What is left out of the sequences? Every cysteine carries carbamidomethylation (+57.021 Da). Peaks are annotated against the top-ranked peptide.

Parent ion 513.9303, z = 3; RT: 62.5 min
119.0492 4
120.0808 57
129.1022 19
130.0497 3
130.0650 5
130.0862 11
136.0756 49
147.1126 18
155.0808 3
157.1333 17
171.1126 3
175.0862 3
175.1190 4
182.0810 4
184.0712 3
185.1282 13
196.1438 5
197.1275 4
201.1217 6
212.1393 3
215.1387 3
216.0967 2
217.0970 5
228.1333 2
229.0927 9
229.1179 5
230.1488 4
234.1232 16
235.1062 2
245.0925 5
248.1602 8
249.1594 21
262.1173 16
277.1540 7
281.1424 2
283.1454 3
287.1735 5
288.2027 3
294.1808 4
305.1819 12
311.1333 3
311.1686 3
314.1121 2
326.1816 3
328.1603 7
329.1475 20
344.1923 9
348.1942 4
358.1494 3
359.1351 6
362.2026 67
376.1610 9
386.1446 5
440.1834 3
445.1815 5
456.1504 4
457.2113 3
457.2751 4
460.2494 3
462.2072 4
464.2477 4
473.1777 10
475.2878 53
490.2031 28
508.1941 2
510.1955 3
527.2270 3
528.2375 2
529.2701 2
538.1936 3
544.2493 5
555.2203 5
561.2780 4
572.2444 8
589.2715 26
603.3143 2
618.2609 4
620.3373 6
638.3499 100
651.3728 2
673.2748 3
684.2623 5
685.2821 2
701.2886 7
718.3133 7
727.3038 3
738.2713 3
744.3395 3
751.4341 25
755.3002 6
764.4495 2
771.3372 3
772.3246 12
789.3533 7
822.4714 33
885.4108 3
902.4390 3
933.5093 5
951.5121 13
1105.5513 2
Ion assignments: {"147.1126": "y1 +K", "248.1602": "y2 +T", "305.1819": "y3 +G", "362.2026": "y4 +G", "475.2878": "y5 +I", "638.3499": "y6 +Y", "751.4341": "y7 +I", "822.4714": "y8 +A", "951.5121": "y9 +E", "262.1173": "b2 +NF", "376.1610": "b3 +N", "490.2031": "b4 +N", "589.2715": "b5 +V", "718.3133": "b6 +E", "789.3533": "b7 +A", "902.4390": "b8 +I", "129.1022": "y1-18", "130.0862": "y1-17", "230.1488": "y2-18", "287.1735": "y3-18", "344.1923": "y4-18", "457.2751": "y5-18", "620.3373": "y6-18", "311.1686": "y6-17^2", "933.5093": "y9-18", "245.0925": "b2-17", "358.1494": "b3-18", "359.1351": "b3-17", "473.1777": "b4-17", "572.2444": "b5-17", "701.2886": "b6-17", "771.3372": "b7-18", "772.3246": "b7-17", "885.4108": "b8-17", "234.1232": "a2", "462.2072": "a4", "561.2780": "a5", "157.1333": "int AI-28", "171.1126": "int IG", "185.1282": "int AI", "201.1217": "int VE-28", "216.0967": "int GGT", "228.1333": "int IGG", "229.0927": "int NN", "229.1179": "int VE", "249.1594": "int IY-28", "277.1540": "int IY", "328.1603": "int NNV", "348.1942": "int AIY", "120.0808": "immonium F", "136.0756": "immonium Y"}
Possible sequences:
1. NFNNVEAIYIGGTK: 99%
Elemental formula: C69H106N18O22
Calculated monoisotopic mass: 1538.7729 Da
Error: -2.5 ppm
Explained intensity: 81%
Cleavages seen: 12 of 13
From protein: Putative polygalacturonase (PBR_0366, D8DY17)
Residues: 484-497
Protein's organism: Segatella baroniae

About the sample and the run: The sample under study is from Segatella baroniae B14. Conditions of this sample: strain: B14; material: cells; medium: M2-B. Peptides were produced with trypsin as the protease. The instrument was Q Exactive HF, and the fragmentation method was HCD.